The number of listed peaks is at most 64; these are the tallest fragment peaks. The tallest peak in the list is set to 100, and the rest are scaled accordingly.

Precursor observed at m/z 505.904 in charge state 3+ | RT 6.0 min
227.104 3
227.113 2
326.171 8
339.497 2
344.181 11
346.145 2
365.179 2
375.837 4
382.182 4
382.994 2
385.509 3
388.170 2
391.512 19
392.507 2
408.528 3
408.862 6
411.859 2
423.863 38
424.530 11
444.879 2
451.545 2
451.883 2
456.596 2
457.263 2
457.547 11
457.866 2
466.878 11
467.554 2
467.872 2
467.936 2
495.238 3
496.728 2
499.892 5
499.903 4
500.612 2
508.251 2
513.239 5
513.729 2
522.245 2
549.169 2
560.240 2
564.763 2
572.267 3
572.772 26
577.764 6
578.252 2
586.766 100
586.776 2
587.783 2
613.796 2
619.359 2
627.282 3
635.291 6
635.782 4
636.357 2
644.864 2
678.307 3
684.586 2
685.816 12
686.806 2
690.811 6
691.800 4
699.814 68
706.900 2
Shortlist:
1. GSRGHMSRSSEPEV, 0.90
Mods: none
Formula: C59H98N22O23S
Theoretical neutral mass: 1514.6896 Da
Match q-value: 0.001
From protein: Seminal vesicle secretory protein 4 (Svs4, P18419)
Location: 42-55
Precursor neutral mass: 1514.690 Da
Order taken from the database: G1-H5, M6-S10
Annotation:
227.104	internal EP
326.171	y3-H2O
344.181	y3
495.238	b5
499.903	precursor-H2O^3+
513.239	b10-H2O^2+
513.729	b10-NH3^2+
522.245	b10^2+
577.764	b11-H2O^2+
578.252	b11-NH3^2+
586.766	b11^2+
635.291	b12^2+
690.811	b13-H2O^2+
699.814	b13^2+

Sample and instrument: Source species: Mus musculus. Conditions of this sample: material: muscle; extract: endogenous peptide extract. Enzyme field: none; sample not digested. Instrument used: timsTOF HT.